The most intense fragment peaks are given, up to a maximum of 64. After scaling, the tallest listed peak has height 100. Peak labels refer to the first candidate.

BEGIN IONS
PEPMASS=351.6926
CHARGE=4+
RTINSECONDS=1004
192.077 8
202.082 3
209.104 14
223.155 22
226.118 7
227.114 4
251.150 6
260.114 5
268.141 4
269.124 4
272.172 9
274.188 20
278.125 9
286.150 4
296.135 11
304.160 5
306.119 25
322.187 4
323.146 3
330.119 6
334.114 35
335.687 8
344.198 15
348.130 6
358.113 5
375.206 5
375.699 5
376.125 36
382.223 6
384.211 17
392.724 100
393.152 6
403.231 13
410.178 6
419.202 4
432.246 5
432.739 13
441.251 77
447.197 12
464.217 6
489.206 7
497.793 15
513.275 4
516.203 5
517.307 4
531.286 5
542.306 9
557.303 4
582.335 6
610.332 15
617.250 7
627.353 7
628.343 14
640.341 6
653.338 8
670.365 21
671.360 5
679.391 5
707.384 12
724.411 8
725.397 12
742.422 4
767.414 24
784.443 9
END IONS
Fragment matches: 304.160: y2+, 403.231: y3+, 344.198: y5++, 784.443: y6+, 392.724: y6++, 441.251: y7++, 497.793: y8++, 202.082: b2+, 410.178: b4+, 286.150: y2-H2O+, 542.306: y4-NH3+, 670.365: y5-NH3+, 335.687: y5-NH3++, 767.414: y6-NH3+, 384.211: y6-NH3++, 432.246: y7-H2O++, 432.739: y7-NH3++, 393.152: b4-NH3+, 209.104: internal AH, 223.155: internal HI-CO, 226.118: internal PQ, 251.150: internal HI, 278.125: internal SAH-H2O, 296.135: internal SAH, 322.187: internal AHI, 513.275: internal QRVE, 610.332: internal PQRVE, 707.384: internal PPQRVE
Leading candidate: NSAHIPPQRVER (very high, 99%)
Molecular formula: C59H98N22O18
Theoretical neutral mass: 1402.7429 Da
Precursor error: -1.2 ppm
Order not fixed by the main ion series: N1-S2, A3-H4, Q8-R9, E11-R12

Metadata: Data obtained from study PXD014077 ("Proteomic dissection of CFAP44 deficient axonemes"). The sample originates from Leishmania mexicana MHOM/GT/2001/U1103. Sample details: strain: MHOM/GT/2001/U1103 Cas9 T7; material: flagellar skeletons (axonemes) of promastigotes; genotype: parental (Cas9 T7); extract: detergent- and salt-insoluble flagellar skeleton fraction. The protease here was trypsin. Spectra were recorded on Q Exactive using HCD fragmentation.